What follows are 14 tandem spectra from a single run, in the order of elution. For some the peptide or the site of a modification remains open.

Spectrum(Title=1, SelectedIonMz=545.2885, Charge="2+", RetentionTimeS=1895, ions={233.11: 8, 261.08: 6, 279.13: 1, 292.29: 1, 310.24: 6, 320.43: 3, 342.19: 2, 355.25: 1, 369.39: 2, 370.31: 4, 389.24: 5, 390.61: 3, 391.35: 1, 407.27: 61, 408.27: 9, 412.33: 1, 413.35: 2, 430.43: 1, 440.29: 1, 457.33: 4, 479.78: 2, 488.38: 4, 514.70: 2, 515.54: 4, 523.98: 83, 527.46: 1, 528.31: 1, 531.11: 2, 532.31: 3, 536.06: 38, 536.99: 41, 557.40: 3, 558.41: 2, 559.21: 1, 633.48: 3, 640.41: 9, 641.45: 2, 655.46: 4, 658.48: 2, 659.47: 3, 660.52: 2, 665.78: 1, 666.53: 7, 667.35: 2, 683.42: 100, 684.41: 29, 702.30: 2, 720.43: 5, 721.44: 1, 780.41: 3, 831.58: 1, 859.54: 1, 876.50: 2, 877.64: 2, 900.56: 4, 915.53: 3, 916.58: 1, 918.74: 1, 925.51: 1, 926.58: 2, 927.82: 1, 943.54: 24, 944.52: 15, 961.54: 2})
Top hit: (+43.01)-AVRSPEPYK (85%)
PTMs: carbamylation on the N-terminus
Intensity explained: 60%
Order not shown by the fragments: V2-R3, P5-E6
What each peak is:
310.24 → y2
407.27 → y3
633.48 → y5
720.43 → y6
488.38 → y8(2+)
370.31 → b3
457.33 → b4
683.42 → b6
780.41 → b7
943.54 → b8
389.24 → y3-H2O
666.53 → b6-NH3
655.46 → a6
915.53 → a8
536.06 → parent-H2O(2+)
408.27 → y3 M+1
667.35 → b6-NH3 M+1
684.41 → b6 M+1
721.44 → y6 M+1
944.52 → b8 M+1

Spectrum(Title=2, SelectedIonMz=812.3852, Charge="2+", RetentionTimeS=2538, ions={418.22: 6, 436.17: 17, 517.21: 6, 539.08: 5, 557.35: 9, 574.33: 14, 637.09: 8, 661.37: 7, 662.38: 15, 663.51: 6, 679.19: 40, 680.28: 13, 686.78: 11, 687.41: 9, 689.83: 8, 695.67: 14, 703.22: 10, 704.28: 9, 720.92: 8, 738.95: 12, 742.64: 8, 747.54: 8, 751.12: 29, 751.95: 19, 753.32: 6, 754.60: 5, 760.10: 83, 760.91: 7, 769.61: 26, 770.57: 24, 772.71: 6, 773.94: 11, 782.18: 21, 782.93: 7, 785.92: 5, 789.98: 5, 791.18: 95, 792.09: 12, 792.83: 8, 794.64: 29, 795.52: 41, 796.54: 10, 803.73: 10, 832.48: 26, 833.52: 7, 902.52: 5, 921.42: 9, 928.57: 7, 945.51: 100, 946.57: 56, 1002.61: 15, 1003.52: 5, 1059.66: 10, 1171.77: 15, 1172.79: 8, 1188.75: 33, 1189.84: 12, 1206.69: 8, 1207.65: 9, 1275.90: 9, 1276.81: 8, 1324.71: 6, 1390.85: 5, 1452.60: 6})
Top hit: FVK(+43.01)REEIGGESNES (80%); (+43.01)-FVKREEIGGESNES (10%)
Same sequence; the site is what is uncertain.
What each peak is, taking the likeliest candidate:
436.17 → y4
679.19 → y7
921.42 → y9
1206.69 → y11
738.95 → y13(2+)
574.33 → b4
703.22 → b5
832.48 → b6
945.51 → b7
1002.61 → b8
1059.66 → b9
1188.75 → b10
760.10 → b13(2+)
661.37 → y7-H2O
557.35 → b4-NH3
928.57 → b7-NH3
803.73 → parent-H2O(2+)
680.28 → y7 M+1
833.52 → b6 M+1
946.57 → b7 M+1
1003.52 → b8 M+1
1189.84 → b10 M+1

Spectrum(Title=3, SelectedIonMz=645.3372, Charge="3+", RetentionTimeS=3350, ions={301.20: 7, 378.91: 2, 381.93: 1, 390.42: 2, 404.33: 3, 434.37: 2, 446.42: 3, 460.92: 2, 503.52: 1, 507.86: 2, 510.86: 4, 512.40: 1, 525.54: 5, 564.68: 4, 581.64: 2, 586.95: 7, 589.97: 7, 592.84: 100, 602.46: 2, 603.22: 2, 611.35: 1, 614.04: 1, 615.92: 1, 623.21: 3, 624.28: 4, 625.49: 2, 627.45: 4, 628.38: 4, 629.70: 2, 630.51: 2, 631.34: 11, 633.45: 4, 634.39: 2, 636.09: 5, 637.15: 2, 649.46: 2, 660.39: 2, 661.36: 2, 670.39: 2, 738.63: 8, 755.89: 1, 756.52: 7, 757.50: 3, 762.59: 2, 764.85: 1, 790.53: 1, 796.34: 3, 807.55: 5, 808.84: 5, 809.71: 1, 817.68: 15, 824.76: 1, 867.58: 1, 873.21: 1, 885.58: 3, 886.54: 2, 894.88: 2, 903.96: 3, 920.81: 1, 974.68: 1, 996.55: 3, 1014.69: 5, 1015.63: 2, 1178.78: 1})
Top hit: (+43.01)-DIRIEHIEEPKTEPGK (35%)
What each peak is:
301.20 → y3
756.52 → y7
885.58 → y8
1014.69 → y9
564.68 → y10(2+)
592.84 → y15(3+)
670.39 → b5
807.55 → b6
404.33 → b6(2+)
525.54 → b8(2+)
589.97 → b9(2+)
817.68 → b13(2+)
738.63 → y7-H2O
434.37 → y8-H2O(2+)
996.55 → y9-H2O
757.50 → y7 M+1
886.54 → y8 M+1
1015.63 → y9 M+1

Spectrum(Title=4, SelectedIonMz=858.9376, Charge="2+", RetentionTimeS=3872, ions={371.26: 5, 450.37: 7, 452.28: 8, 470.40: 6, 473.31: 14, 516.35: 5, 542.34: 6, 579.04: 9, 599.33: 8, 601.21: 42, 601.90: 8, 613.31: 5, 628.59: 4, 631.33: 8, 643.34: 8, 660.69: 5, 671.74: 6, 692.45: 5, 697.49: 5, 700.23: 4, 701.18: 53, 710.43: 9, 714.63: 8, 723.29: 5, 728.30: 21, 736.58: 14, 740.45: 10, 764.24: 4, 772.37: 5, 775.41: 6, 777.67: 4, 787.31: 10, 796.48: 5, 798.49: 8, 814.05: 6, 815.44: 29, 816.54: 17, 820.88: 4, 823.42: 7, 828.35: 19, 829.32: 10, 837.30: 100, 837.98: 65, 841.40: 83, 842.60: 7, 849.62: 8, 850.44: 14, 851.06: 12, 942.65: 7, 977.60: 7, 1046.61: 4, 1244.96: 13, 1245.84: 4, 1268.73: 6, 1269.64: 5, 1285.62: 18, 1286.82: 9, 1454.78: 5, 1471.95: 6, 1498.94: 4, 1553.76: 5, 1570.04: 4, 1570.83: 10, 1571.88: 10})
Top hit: (+43.01)-TGDRPGITTSQQWVK (80%)
What each peak is:
775.41 → y6
977.60 → y8
701.18 → y12(2+)
787.31 → y14(2+)
473.31 → b4
740.45 → b7
841.40 → b8
942.65 → b9
1285.62 → b12
643.34 → b12(2+)
736.58 → b13(2+)
1570.83 → b14
823.42 → b8-H2O
1268.73 → b12-NH3
1454.78 → b13-NH3
1553.76 → b14-NH3
599.33 → a6
842.60 → b8 M+1
1269.64 → b12-NH3 M+1
1571.88 → b14 M+1

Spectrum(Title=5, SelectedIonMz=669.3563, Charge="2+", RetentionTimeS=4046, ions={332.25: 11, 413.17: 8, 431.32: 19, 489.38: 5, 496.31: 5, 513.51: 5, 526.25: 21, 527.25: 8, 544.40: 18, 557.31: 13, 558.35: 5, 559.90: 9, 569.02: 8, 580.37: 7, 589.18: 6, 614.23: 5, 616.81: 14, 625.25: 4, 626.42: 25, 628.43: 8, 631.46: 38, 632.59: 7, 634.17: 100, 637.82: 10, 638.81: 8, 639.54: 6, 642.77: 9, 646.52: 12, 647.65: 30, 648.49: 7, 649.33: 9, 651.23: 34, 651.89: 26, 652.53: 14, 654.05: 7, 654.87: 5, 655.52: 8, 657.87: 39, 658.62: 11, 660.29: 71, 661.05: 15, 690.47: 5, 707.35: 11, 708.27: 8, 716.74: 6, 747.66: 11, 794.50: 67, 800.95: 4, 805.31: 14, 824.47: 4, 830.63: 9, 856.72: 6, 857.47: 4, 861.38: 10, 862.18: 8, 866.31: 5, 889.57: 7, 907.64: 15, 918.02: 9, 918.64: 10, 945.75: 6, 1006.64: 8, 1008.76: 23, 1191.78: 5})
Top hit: (+57.02)-GSQTLYSIVGQK (60%)
What each peak is:
332.25 → y3
631.46 → y6
794.50 → y7
907.64 → y8
1008.76 → y9
569.02 → y10(2+)
707.35 → b6
1006.64 → b9
1191.78 → b11
526.25 → b5-H2O
690.47 → b6-NH3
431.32 → b4 or y4
544.40 → b5 or y5
660.29 → parent-H2O(2+)
632.59 → y6 M+1

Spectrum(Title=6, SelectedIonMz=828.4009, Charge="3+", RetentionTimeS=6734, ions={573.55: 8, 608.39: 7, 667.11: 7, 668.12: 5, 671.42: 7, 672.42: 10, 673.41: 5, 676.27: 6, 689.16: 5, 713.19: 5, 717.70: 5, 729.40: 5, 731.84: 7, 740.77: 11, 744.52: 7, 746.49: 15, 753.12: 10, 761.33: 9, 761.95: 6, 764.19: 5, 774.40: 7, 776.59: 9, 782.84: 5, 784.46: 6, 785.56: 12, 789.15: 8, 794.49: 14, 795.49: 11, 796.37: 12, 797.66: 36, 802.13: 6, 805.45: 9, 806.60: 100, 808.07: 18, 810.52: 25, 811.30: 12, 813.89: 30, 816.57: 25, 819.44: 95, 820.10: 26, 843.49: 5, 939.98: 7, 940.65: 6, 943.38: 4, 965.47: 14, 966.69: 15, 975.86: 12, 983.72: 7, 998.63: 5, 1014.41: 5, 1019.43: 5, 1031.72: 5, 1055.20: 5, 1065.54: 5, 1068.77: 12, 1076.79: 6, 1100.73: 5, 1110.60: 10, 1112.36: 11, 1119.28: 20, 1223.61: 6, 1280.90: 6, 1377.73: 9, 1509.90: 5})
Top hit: VFTWAQYDRIAEEQGK(+43.01)DAANK (70%); VFTWAQYDRIAEEQGKDAANK(+43.01) (5%)
Same sequence; the site is what is uncertain.
What each peak is, taking the likeliest candidate:
746.49 → y7
794.49 → y14(2+)
939.98 → y16(2+)
975.86 → y17(2+)
1068.77 → y18(2+)
1119.28 → y19(2+)
676.27 → b11(2+)
740.77 → b12(2+)
805.45 → b13(2+)
983.72 → b16(2+)
1076.79 → b18(2+)
1112.36 → b19(2+)
671.42 → y6-H2O
672.42 → y6-NH3
729.40 → y7-NH3
785.56 → y14-H2O(2+)
966.69 → y17-H2O(2+)
796.37 → b13-H2O(2+)
673.41 → y6-NH3 M+1

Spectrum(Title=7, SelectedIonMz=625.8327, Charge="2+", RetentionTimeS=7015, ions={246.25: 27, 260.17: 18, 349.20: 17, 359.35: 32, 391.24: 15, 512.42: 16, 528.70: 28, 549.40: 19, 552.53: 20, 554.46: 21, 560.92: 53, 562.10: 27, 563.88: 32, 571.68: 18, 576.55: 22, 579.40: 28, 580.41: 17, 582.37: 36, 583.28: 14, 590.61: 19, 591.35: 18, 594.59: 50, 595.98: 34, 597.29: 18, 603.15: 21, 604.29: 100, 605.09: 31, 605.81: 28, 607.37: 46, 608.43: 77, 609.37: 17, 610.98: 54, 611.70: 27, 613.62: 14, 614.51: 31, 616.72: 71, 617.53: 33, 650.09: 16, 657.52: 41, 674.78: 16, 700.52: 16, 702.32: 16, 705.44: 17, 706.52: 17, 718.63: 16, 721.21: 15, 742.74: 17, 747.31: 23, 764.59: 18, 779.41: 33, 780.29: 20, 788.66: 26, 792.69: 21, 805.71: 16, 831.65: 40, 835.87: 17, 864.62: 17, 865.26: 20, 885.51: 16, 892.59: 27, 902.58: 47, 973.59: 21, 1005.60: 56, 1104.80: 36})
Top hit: (+43.01)-SFANMNALIVK (90%)
PTMs: carbamylation on the N-terminus
Intensity explained: 27%
Order not shown by the fragments: N6-A7, V10-K11
What each peak is:
246.25 → y2
359.35 → y3
657.52 → y6
788.66 → y7
902.58 → y8
973.59 → y9
560.92 → y10(2+)
349.20 → b3
779.41 → b7
892.59 → b8
1005.60 → b9
260.17 → b2-H2O
616.72 → parent-H2O(2+)
780.29 → b7 M+1

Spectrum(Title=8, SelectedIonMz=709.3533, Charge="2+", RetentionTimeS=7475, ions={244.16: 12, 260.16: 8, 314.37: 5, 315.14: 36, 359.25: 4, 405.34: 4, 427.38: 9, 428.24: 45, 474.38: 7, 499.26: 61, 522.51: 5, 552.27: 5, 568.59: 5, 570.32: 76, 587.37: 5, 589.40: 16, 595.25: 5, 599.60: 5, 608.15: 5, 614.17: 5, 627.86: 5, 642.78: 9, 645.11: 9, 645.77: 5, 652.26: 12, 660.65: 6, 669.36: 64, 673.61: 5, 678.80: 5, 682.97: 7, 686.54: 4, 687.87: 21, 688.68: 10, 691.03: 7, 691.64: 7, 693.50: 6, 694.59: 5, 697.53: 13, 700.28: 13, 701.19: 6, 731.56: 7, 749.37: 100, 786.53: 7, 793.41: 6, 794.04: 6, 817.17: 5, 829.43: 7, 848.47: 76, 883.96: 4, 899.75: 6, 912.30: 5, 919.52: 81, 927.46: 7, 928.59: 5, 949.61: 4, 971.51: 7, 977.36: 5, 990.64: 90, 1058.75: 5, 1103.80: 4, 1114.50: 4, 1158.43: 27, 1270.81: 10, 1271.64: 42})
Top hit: (+43.01)-AEAIAAVC(+57.02)DDVLK (90%)
PTMs: carbamylation on the N-terminus and carbamidomethylation on C8
Intensity explained: 74%
Order not shown by the fragments: none
What each peak is:
260.16 → y2
359.25 → y3
474.38 → y4
589.40 → y5
749.37 → y6
848.47 → y7
919.52 → y8
990.64 → y9
652.26 → y12(2+)
244.16 → b2
315.14 → b3
428.24 → b4
499.26 → b5
570.32 → b6
669.36 → b7
829.43 → b8
1158.43 → b11
1271.64 → b12
552.27 → b6-H2O
700.28 → parent-H2O(2+)

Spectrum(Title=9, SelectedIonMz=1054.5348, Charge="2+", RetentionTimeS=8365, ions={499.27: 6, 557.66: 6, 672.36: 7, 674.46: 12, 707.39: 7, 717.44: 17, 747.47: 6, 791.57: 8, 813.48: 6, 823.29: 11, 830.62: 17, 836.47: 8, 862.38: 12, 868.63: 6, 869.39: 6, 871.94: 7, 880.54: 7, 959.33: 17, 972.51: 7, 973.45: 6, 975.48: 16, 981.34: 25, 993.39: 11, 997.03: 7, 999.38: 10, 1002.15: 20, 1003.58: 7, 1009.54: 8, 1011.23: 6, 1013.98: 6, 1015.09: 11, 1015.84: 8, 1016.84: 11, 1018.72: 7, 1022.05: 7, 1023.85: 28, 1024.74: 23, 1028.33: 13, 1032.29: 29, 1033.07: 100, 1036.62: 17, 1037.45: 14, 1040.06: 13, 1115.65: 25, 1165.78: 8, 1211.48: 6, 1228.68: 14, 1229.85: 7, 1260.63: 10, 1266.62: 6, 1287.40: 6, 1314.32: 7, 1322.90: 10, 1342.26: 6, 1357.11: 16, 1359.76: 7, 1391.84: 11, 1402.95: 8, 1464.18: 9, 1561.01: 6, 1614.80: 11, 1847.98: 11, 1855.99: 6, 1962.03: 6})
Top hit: EETSTGFQLGDLIGDK(+43.01)LNK (90%)
PTMs: carbamylation on K16
Intensity explained: 23%
Order not shown by the fragments: E1-T5, G6-Q8, G10-D11, G14-L17, N18-K19
What each peak is:
717.44 → y6
830.62 → y7
1115.65 → y10
1228.68 → y11
1561.01 → y14
880.54 → b8
993.39 → b9
1165.78 → b11
1391.84 → b13
1847.98 → b17
813.48 → y7-NH3
862.38 → b8-H2O
975.48 → b9-H2O
1260.63 → b12-H2O
1229.85 → y11 M+1

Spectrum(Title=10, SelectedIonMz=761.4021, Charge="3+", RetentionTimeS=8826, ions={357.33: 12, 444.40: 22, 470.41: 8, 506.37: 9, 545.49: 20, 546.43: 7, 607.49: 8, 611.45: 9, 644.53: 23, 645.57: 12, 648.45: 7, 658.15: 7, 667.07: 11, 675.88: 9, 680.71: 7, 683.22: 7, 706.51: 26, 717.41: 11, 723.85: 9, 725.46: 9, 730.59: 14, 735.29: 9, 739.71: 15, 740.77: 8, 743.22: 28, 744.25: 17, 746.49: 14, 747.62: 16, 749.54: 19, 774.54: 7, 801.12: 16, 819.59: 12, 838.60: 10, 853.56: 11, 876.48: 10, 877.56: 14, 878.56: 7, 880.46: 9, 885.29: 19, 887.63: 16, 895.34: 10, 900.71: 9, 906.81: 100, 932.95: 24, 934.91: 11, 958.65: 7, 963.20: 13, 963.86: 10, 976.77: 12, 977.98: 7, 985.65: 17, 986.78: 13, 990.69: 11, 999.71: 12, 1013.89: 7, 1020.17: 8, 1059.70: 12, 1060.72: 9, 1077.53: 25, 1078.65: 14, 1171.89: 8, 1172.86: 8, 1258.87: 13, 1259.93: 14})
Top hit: (+43.01)-AVADNPNQPLSSLLLVTETEK (80%)
What each peak is:
506.37 → y4
607.49 → y5
819.59 → y7
885.29 → y16(2+)
999.71 → y18(2+)
611.45 → b6
725.46 → b7
853.56 → b8
675.88 → b13(2+)
838.60 → b16(2+)
1059.70 → b20-H2O(2+)
667.07 → y12(2+) or b13-H2O(2+)
706.51 → y6 or y13-H2O(2+)

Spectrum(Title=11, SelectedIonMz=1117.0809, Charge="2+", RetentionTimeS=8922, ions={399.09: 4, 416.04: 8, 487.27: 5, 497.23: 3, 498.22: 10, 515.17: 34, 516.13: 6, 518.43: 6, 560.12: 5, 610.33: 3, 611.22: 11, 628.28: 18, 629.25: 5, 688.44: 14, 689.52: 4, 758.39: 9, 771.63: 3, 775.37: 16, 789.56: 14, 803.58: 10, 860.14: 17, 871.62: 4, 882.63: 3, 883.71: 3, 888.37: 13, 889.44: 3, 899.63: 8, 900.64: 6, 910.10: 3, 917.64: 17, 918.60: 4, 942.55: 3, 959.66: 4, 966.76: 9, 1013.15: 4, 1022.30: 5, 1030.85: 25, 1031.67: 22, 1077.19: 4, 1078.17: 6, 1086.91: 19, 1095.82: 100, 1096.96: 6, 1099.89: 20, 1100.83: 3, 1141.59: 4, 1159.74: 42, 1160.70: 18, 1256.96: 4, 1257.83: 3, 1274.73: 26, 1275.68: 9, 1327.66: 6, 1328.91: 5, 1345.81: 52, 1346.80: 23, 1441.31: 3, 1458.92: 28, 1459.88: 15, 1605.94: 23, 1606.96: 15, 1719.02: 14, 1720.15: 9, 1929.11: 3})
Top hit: (+43.01)-EENVLFIADEIQTGLGRTGK (75%)
What each peak is:
518.43 → y5
688.44 → y7
789.56 → y8
917.64 → y9
1159.74 → y11
1274.73 → y12
1345.81 → y13
1458.92 → y14
1605.94 → y15
803.58 → y15(2+)
1719.02 → y16
860.14 → y16(2+)
966.76 → y18(2+)
416.04 → b3
515.17 → b4
628.28 → b5
775.37 → b6
888.37 → b7
959.66 → b8
1929.11 → b17
771.63 → y8-H2O
899.63 → y9-H2O
1141.59 → y11-H2O
1327.66 → y13-H2O
1022.30 → y19-H2O(2+)
399.09 → b3-NH3
497.23 → b4-H2O
498.22 → b4-NH3
610.33 → b5-H2O
611.22 → b5-NH3
758.39 → b6-NH3
871.62 → b7-NH3
942.55 → b8-NH3
487.27 → a4
1030.85 → y10 or y19(2+)
516.13 → b4 M+1
629.25 → b5 M+1
689.52 → y7 M+1
889.44 → b7 M+1
918.60 → y9 M+1
1160.70 → y11 M+1
1275.68 → y12 M+1
1346.80 → y13 M+1
1459.88 → y14 M+1
1606.96 → y15 M+1
1720.15 → y16 M+1

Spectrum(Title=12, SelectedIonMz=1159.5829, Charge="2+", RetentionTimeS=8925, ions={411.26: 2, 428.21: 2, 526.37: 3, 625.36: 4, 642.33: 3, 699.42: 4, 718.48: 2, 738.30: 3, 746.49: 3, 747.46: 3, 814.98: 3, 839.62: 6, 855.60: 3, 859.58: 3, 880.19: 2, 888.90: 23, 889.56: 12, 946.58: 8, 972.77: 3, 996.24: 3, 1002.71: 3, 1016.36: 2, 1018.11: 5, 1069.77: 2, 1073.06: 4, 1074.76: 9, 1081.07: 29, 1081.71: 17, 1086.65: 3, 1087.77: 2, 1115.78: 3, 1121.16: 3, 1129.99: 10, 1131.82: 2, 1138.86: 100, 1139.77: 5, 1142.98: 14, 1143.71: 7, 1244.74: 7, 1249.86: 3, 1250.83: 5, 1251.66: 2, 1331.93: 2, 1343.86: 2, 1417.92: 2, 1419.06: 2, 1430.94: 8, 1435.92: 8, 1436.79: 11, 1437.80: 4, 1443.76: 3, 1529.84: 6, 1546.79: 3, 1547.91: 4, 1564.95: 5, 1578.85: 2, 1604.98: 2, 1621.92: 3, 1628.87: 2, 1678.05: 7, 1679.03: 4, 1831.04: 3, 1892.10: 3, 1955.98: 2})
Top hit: (+43.01)-DGLVDVLQGEYNLLNREAEK (35%)
What each peak is:
746.49 → y6
859.58 → y7
972.77 → y8
1086.65 → y9
888.90 → y15(2+)
428.21 → b4
642.33 → b6
1546.79 → y13-NH3
855.60 → a8
1087.77 → y9 M+1

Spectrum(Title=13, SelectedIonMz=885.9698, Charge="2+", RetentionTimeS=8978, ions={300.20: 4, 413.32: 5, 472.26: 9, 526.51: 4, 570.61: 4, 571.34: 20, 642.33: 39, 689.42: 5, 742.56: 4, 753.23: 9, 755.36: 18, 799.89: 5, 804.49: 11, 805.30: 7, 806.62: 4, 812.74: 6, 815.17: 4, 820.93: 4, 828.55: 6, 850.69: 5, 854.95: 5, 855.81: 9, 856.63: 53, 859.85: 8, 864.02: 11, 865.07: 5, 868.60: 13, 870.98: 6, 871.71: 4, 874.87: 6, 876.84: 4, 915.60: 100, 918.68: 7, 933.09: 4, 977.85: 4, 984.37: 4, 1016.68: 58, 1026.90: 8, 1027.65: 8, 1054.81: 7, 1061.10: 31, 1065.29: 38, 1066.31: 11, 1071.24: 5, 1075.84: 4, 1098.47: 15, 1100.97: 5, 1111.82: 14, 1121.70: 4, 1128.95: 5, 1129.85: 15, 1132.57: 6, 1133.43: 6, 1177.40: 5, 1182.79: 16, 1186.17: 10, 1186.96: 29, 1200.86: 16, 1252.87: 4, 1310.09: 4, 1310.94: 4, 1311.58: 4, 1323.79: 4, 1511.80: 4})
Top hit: (+43.01)-ELADVALTPEGLAGMIK (90%)
PTMs: carbamylation on the N-terminus
Intensity explained: 51%
Order not shown by the fragments: E1-D4, P9-E10, G11-L12, G14-M15, I16-K17
What each peak is:
689.42 → y7
915.60 → y9
1016.68 → y10
1129.85 → y11
1200.86 → y12
472.26 → b4
571.34 → b5
642.33 → b6
755.36 → b7
856.63 → b8
1252.87 → b12
1323.79 → b13
1511.80 → b15
1182.79 → y12-H2O
1121.70 → b11-H2O
828.55 → a8
1111.82 → y11-H2O or a11

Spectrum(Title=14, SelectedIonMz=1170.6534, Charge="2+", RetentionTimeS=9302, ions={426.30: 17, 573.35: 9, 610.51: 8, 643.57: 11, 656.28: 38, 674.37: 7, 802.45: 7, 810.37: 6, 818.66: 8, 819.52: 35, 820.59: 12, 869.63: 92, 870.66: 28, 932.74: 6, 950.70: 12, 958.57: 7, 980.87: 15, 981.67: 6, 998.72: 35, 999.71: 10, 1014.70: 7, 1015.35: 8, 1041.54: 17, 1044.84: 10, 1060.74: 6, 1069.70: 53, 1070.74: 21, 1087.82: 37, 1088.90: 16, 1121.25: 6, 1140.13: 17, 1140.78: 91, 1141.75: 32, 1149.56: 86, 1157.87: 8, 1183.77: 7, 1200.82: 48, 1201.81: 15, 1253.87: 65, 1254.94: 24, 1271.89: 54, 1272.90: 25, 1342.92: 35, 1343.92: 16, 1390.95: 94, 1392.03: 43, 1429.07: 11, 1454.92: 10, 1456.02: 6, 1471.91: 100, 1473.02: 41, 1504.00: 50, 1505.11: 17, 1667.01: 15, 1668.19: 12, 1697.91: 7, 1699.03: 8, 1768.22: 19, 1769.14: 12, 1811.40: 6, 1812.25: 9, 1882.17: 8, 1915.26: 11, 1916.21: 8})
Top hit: (+43.01)-GLVLFTYLHLAAEPELAQALK (65%)
What each peak is:
643.57 → y6
869.63 → y8
998.72 → y9
1069.70 → y10
1140.78 → y11
1253.87 → y12
1390.95 → y13
1504.00 → y14
1667.01 → y15
1768.22 → y16
1915.26 → y17
1014.70 → y18(2+)
426.30 → b4
573.35 → b5
950.70 → b8
1087.82 → b9
1200.82 → b10
1271.89 → b11
1342.92 → b12
1471.91 → b13
1697.91 → b15
1882.17 → b17
819.52 → b7-H2O
932.74 → b8-H2O
1183.77 → b10-NH3
1454.92 → b13-NH3
820.59 → b7-H2O M+1
870.66 → y8 M+1
999.71 → y9 M+1
1070.74 → y10 M+1
1088.90 → b9 M+1
1141.75 → y11 M+1
1201.81 → b10 M+1
1254.94 → y12 M+1
1272.90 → b11 M+1
1343.92 → b12 M+1
1392.03 → y13 M+1
1456.02 → b13-NH3 M+1
1473.02 → b13 M+1
1505.11 → y14 M+1
1668.19 → y15 M+1
1699.03 → b15 M+1
1769.14 → y16 M+1
1916.21 → y17 M+1

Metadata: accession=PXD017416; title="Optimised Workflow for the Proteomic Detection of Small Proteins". Organism(s): Bacillus subtilis subsp. subtilis str. 168. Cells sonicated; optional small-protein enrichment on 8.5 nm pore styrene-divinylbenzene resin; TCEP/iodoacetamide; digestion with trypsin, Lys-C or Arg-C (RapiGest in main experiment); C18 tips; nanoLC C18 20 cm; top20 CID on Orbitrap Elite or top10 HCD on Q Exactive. Conditions of this sample: strain: 168 trp+; material: cells; extract: Lys-C digest; method: LTQ Orbitrap Elite, CID. The proteins were cleaved with trypsin. Fragmentation: CID. Low-resolution MS/MS; allow 0.5 m/z on fragment masses.